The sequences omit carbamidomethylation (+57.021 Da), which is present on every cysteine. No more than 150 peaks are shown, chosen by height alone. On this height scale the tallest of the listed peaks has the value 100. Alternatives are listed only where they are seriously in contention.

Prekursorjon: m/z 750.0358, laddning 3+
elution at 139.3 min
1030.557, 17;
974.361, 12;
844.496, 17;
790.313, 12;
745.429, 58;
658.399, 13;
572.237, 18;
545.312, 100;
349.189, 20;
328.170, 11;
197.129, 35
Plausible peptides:
1) MSDPDMIDSIIDAVSIPVMAK (very likely, 90%)
Modifications: none
Chemical formula: C96H162N22O33S3
Monoisotopic mass: 2247.0837 Da
Error: +0.8 ppm
Intensity explained: 100%
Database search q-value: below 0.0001
Peak assignments:
int. PV: 197.13
int. PVM: 328.17
y3: 349.19
y5: 545.31
int. PDMID: 572.24
y6: 658.40
y7: 745.43
b7: 790.31
y8: 844.50
b9-18: 974.36
y10: 1030.56

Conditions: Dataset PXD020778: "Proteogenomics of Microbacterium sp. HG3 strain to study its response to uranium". The sample derives from Microbacterium sp. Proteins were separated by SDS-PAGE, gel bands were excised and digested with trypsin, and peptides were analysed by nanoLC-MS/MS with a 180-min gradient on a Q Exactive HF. The sample: strain: HG3. Proteins were cut into peptides with trypsin. Acquisition instrument: Q Exactive HF.